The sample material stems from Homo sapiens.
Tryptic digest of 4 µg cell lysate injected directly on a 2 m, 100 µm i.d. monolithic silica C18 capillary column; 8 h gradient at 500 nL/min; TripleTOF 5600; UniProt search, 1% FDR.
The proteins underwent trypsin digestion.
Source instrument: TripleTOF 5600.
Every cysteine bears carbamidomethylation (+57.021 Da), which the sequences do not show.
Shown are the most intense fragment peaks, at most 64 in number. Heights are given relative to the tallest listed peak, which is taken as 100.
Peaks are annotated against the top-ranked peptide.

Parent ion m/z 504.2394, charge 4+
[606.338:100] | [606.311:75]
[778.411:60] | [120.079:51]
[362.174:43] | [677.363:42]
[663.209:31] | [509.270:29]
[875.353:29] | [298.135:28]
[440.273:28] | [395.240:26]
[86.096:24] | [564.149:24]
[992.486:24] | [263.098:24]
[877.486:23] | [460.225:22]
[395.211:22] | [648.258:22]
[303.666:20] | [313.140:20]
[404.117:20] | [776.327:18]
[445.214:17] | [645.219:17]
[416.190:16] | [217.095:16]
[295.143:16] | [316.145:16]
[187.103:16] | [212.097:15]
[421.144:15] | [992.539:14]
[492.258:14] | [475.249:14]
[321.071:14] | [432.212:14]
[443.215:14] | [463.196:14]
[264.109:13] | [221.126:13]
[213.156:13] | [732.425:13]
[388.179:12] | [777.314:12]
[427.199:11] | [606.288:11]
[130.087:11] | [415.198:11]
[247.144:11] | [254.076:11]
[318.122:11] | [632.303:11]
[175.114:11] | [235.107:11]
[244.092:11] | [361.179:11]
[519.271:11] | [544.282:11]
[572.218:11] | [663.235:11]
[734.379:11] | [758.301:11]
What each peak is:
86.096 Imm-L/I
120.079 Imm-F
130.087 y1-NH3
244.092 b3
303.666 y5++
404.117 b4
509.270 y4
564.149 b5
645.219 b6-H2O
663.235 b6
677.363 y6
758.301 b7-H2O
778.411 y7
877.486 y8
992.486 y9
Potential peptides:
- GADCCVLVFDVTAPNTFK (confidence 99%)
PTMs: only the fixed ones | Calculated monoisotopic mass: 2012.9336 Da | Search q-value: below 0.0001 | Protein match: Ras-related protein Rab-7a (RAB7A, P51149) | Species: Homo sapiens | Order not shown by the fragments: G1-D3, L7-F9, N15-K18